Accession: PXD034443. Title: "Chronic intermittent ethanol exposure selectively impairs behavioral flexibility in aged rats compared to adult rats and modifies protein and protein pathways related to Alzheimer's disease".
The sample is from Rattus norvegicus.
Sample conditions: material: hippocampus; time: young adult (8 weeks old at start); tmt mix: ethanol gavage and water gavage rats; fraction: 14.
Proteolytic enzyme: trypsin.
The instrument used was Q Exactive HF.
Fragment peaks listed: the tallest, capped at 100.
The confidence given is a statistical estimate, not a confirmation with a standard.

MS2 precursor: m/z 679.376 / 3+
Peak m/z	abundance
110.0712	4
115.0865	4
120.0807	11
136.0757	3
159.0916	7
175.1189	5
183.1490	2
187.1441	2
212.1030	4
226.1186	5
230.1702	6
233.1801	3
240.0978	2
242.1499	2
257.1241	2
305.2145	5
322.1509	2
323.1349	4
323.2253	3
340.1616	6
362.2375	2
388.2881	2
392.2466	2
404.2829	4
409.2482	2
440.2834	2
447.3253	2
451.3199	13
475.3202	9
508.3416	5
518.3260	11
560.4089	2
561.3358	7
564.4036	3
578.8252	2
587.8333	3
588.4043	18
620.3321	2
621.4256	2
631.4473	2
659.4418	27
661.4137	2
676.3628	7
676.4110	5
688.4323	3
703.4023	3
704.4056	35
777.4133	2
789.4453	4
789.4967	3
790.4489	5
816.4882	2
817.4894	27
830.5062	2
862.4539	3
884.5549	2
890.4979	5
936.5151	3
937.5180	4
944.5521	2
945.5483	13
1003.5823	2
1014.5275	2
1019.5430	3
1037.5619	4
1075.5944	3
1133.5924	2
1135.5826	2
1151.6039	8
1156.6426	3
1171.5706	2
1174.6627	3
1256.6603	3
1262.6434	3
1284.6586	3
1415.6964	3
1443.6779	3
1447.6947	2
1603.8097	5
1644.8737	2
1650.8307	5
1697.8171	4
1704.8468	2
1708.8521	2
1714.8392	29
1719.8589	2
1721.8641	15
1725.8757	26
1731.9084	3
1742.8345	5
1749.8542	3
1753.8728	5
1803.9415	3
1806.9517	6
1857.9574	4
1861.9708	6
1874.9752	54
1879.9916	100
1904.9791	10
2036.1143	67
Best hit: no reliable match
Measured neutral mass: 2035.106 Da